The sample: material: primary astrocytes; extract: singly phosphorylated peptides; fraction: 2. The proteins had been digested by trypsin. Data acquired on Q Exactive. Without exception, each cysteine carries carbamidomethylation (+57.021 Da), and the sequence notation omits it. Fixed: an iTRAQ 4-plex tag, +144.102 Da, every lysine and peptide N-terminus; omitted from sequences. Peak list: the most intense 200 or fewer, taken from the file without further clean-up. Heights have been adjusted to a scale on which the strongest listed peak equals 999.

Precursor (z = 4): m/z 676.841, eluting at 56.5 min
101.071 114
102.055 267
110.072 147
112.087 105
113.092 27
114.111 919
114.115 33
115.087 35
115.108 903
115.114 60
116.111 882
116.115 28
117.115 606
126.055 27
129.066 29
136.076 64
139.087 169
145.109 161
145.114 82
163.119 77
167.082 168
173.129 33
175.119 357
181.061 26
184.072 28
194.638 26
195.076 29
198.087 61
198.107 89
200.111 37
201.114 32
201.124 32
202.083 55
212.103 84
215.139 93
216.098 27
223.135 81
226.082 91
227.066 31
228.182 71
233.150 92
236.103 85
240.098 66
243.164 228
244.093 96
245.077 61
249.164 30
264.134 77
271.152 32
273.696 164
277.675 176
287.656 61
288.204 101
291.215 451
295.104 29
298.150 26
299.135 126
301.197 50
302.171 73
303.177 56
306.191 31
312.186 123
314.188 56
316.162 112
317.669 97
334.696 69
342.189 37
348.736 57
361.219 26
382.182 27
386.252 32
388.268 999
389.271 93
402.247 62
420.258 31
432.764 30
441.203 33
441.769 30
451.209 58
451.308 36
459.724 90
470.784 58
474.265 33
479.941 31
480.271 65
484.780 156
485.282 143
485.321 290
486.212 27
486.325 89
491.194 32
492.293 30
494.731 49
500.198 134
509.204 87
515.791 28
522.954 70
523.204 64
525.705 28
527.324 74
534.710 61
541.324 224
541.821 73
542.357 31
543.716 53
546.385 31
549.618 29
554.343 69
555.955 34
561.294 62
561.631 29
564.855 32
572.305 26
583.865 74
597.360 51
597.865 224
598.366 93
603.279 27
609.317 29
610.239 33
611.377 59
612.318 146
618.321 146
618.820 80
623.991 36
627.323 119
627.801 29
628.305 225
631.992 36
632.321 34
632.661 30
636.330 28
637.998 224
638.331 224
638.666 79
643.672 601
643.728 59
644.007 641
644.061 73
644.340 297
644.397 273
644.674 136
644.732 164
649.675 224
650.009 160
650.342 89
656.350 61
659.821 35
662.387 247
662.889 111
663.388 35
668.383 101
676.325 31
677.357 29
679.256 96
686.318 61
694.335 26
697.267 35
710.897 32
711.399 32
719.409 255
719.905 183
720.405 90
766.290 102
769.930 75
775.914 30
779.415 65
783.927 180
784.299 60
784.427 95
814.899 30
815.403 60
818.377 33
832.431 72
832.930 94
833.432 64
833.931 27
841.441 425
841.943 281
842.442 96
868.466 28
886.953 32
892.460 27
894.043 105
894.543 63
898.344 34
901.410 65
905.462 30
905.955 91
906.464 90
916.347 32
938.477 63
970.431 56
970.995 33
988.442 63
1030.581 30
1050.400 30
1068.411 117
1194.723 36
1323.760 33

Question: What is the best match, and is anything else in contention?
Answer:
1. RHKEELLENEDEQNS[Phospho]PPK	very high, 99%

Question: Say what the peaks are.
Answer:
101.071	Imm-Q
102.055	Imm-E
110.072	Imm-H
112.087	Imm-R-NH3
113.092	Imm-R-NH3 iso1
114.111	tag reporter
114.115	tag reporter
115.108	tag reporter
115.114	tag reporter
116.111	tag reporter
116.115	tag reporter
117.115	tag reporter
145.109	intact tag
194.638	y2++
243.164	y3++
277.675	y4-H3PO4++
291.215	y1
334.696	y5-H3PO4++
361.219	b6+++
388.268	y2
389.271	y2 iso1
420.258	b4++
479.941	b9+++
484.780	b5++
485.282	b5++ iso1
485.321	y3
486.325	y3 iso1
522.954	b10+++
541.324	b6++
541.821	b6++ iso1
554.343	y4-H3PO4
561.294	b11+++
561.631	b11+++ iso1
597.865	b7++
598.366	b7++ iso1
662.387	b8++
662.889	b8++ iso1
663.388	b8++ iso2
668.383	y5-H3PO4
710.897	b9-NH3++
711.399	b9-NH3++ iso1
719.409	b9++
719.905	b9++ iso1
720.405	b9++ iso2
783.927	b10++
784.427	b10++ iso1
832.431	b11-H2O++
832.930	b11-NH3++
833.432	b11-NH3++ iso1
833.931	b11-NH3++ iso2
841.441	b11++
841.943	b11++ iso1
842.442	b11++ iso2
905.955	b12++
906.464	b12++ iso1
1194.723	b7
1323.760	b8